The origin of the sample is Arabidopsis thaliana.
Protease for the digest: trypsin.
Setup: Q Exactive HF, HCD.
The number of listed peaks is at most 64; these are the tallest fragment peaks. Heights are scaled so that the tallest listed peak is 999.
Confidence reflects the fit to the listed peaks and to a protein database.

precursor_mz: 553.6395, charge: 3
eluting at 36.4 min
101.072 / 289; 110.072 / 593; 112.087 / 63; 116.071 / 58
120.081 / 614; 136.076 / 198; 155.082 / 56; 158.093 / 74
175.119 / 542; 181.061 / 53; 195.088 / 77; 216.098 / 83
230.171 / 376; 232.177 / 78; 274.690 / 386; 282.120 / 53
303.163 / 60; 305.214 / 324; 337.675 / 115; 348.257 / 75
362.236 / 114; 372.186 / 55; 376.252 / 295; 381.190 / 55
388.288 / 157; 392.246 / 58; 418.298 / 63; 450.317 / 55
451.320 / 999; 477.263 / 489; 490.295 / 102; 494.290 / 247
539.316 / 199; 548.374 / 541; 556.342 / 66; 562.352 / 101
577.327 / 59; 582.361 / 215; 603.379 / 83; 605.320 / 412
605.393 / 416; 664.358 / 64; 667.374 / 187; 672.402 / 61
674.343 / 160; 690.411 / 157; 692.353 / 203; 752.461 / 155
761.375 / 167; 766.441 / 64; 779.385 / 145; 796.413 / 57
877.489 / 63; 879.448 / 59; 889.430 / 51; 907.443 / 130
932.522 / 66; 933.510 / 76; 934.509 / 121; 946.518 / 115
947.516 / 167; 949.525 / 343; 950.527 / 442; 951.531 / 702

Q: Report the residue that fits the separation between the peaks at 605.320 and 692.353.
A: Delta = 87.033; match: serine (S) (residue mass 87.032).

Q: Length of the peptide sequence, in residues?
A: Residues: 10.

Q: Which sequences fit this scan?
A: (tmtpro)-GDQSSQFGPK(tmtpro) (prob. 99%)

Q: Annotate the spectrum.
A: {"immonium Q": 101.072, "immonium F": 120.081, "internal-GP": 155.082, "internal-QS": 216.098, "y2(2+)": 274.690, "cleaved tag": 305.214, "b1": 362.236, "y1": 451.320, "b2": 477.263, "y2": 548.374, "a3": 577.327, "b3": 605.320, "y3": 605.393, "a4": 664.358, "b4-H2O": 674.343, "b4": 692.353, "y4": 752.461, "b5-H2O": 761.375, "b5": 779.385, "a6": 879.448, "b6-H2O": 889.430, "b6": 907.443, "y6-NH3": 950.527}

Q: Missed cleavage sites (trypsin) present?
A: It has none.

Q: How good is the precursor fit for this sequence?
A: Using the theoretical m/z of 553.6380, one obtains an error of +2.8 ppm.

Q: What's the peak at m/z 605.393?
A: Peak at m/z 605.393, assigned y3: the last 3 residues (GPK), charge 1+.